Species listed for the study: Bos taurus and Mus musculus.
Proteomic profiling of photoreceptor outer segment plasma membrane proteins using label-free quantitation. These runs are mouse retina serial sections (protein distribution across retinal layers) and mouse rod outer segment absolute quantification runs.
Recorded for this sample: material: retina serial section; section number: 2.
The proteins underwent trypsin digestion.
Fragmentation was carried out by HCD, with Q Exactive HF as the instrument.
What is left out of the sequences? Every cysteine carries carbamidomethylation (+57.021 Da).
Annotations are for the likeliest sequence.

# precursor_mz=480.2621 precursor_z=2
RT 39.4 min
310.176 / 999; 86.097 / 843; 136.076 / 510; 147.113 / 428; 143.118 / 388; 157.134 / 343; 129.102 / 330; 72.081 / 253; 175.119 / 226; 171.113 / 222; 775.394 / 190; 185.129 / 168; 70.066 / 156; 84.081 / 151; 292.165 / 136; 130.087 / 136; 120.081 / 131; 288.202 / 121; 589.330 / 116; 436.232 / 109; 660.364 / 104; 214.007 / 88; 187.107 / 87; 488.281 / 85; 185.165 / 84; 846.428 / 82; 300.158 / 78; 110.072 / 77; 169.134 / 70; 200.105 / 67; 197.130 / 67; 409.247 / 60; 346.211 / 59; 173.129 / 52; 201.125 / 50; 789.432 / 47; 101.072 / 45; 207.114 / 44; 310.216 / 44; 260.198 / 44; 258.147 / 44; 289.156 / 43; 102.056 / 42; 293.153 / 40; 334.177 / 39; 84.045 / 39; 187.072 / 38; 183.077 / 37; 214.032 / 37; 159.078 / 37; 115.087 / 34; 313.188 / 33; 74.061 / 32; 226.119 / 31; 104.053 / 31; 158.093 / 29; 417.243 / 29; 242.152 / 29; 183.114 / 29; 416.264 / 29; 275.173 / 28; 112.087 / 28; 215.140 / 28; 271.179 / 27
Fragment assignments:
* 175.119 = y1+ +R
* 288.202 = y2+ +L
* 417.243 = y3+ +E
* 488.281 = y4+ +A
* 589.330 = y5+ +T
* 660.364 = y6+ +A
* 775.394 = y7+ +D
* 846.428 = y8+ +A
* 185.129 = b2+ +LA
* 300.158 = b3+ +D
* 158.093 = y1-NH3+
* 271.179 = y2-NH3+
* 157.134 = a2+
* 74.061 = immonium T
* 84.045 = immonium E-H2O
* 86.097 = immonium L/I
* 102.056 = immonium E
* 112.087 = immonium R-NH3
Putative peptide: LADATAELR (confident, 99%)
Elemental formula: C40H70N12O15; Calculated monoisotopic mass: 958.5084 Da; Precursor error: +1.3 ppm; Cleavages seen: 8 of 8; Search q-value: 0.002; Source protein: Retinitis pigmentosa 1-like 1 protein (Rp1l1, Q8CGM2); Termini: one end was not made by the enzyme